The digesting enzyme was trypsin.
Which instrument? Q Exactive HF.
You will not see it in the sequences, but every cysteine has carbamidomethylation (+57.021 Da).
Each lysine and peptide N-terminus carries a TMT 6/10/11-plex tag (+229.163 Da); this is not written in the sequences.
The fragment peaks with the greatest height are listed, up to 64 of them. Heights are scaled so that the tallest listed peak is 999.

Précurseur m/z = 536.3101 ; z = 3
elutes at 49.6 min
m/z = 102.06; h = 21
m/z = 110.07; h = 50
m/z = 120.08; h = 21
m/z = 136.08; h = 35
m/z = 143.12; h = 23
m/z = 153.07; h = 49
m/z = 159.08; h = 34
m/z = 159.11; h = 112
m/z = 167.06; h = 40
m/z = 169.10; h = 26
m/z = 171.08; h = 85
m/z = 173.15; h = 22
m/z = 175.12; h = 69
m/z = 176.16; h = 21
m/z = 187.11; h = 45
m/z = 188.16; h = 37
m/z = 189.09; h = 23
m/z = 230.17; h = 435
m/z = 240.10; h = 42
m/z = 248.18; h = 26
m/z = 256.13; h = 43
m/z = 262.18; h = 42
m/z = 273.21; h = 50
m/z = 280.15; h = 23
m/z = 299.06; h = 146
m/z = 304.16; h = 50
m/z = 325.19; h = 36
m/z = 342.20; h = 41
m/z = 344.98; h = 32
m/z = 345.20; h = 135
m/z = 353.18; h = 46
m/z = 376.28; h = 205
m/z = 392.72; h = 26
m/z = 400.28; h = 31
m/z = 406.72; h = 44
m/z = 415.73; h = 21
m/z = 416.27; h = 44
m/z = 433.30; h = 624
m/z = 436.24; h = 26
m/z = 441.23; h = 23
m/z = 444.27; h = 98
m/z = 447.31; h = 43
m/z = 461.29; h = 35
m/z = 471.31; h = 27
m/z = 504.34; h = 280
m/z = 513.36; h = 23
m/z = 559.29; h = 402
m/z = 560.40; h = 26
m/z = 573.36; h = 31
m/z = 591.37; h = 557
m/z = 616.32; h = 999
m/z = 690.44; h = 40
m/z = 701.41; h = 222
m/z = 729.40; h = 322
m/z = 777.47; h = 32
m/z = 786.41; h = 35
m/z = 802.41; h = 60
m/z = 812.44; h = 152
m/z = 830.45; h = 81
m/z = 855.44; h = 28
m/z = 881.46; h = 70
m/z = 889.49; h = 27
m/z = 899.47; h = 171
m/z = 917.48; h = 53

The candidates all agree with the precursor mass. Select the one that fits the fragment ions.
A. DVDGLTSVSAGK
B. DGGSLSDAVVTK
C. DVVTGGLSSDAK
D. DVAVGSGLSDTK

Answer: A

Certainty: confident, 99%
Labelled peaks: 616.32 [b4], 433.30 [y2], 591.37 [y4], 230.17 [tag ion], 559.29 [b3], 729.40 [b5], 504.34 [y3], 701.41 [a5], 376.28 [y1], 899.47 [b7-H2O], 812.44 [b6-H2O], 345.20 [b1], 159.11 [internal-SV-CO], 444.27 [b2], 171.08 [internal-TS-H2O], 830.45 [b6], 917.48 [b7], 187.11 [internal-SV], 416.27 [a2], 690.44 [y5], 159.08 [internal-SA], 777.47 [y6], 573.36 [y4-H2O], 889.49 [a7], 169.10 [internal-SV-H2O], 189.09 [internal-TS]